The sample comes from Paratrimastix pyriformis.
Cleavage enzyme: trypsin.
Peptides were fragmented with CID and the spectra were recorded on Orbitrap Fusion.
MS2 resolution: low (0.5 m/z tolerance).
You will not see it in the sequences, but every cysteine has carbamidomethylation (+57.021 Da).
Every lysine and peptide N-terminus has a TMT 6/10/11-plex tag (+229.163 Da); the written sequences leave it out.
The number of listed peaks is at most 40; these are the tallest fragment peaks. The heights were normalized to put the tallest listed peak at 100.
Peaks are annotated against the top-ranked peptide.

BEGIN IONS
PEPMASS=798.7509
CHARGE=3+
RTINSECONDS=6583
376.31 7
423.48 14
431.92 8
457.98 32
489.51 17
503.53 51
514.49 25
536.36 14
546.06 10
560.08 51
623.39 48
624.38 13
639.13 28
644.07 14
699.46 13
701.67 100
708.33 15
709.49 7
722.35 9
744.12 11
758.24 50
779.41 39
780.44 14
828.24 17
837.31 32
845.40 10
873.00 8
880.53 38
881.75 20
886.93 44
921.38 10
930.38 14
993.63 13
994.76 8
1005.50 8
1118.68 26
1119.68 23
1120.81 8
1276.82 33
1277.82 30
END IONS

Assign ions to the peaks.
376.31	y1
423.48	b5^2
431.92	y6-18^2
503.53	b6^2
536.36	y2
546.06	y8-18^2
560.08	b7^2
623.39	y3
624.38	y3 isotope
639.13	y10^2
644.07	b9^2
701.67	b10^2
708.33	b4
709.49	b4 isotope
722.35	y4
758.24	b11^2
779.41	y5
780.44	y5 isotope
828.24	b13-18^2
837.31	b13^2
845.40	b5
880.53	y6
886.93	b14^2
930.38	b15^2
993.63	y7
994.76	y7 isotope
1005.50	b6
1118.68	b7
1119.68	b7 isotope
1276.82	y10
1277.82	y10 isotope

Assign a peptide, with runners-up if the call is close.
ALYMHCLPADITGVSCK (confidence 99%)

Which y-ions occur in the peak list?
y1, y2, y3, y4, y5, y6, y7 and y10.